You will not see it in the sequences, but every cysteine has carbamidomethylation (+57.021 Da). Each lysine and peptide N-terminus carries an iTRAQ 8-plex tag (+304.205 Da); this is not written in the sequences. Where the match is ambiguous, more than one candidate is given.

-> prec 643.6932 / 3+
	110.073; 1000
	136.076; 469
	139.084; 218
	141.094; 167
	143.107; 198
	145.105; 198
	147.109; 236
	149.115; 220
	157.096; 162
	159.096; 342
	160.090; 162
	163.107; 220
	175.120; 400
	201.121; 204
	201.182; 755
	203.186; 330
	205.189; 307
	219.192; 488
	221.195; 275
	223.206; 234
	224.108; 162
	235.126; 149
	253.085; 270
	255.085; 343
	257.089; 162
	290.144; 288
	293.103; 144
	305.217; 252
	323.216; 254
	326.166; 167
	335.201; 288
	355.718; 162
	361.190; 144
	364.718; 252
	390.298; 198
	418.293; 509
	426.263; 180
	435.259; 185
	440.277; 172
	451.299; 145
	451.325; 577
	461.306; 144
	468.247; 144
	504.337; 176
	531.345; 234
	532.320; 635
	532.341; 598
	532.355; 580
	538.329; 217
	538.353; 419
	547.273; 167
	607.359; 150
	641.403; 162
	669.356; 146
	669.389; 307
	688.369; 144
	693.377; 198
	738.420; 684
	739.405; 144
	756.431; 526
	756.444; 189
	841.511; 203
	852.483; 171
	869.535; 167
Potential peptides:
#1 LNHSLYEVMSK | 99%
Molecular formula: C72[13C]14H141N21[15N]2O24S
Theoretical neutral mass: 1928.0651 Da
Precursor error: -3.8 ppm
Explained intensity: 36%
Backbone bonds with an ion: 7 of 10
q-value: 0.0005
From protein: BAR domain-containing protein (BIN2, A0ABI7ZQ20)
Species: Felis catus
Observed mass: 1928.058 Da
Assigned peaks: imm H 110.07, imm Y 136.08, b(3)^2 335.20, a(1) 390.30, b(1) 418.29, b(5)-18^2 426.26, b(5)^2 435.26, y(1) 451.33, a(2) 504.34, b(2) 532.34, y(2) 538.35, a(3) 641.40, b(3) 669.39, b(4)-18 738.42, b(4)-17 739.41, b(4) 756.43, b(5)-17 852.48

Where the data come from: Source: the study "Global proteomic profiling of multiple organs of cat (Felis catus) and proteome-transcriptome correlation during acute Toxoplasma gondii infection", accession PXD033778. In terms of species, the sample is from Felis catus. The sample: time: 7 days post-infection. The peptides result from digestion with trypsin. Mass spectrometer used: TripleTOF 5600.